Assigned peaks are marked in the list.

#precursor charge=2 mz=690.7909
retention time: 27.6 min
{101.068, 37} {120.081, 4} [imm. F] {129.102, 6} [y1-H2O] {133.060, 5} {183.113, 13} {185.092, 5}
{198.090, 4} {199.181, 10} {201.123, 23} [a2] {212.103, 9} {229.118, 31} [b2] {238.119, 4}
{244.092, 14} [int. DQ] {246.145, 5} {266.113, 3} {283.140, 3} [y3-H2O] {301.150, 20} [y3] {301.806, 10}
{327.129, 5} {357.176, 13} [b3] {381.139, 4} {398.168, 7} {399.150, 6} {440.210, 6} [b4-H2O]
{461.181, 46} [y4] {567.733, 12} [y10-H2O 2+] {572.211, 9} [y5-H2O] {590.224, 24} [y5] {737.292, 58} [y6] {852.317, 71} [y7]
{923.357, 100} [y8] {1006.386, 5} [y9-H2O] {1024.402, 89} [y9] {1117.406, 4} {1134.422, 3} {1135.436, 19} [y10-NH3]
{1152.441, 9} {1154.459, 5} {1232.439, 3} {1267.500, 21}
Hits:
1. LDQTADFEC(cam)GN(-nh3)K (75%)

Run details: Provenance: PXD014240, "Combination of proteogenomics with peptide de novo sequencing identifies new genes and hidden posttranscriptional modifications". This sample is of Sordaria macrospora origin. Conditions of this sample: strain: R19027 (wild type); genotype: wild type; genome: PRJNA391581; material: mycelium; time: 7 days; medium: BMM liquid medium; method: trypsin digestion, pH 8. Proteolysis was carried out with trypsin.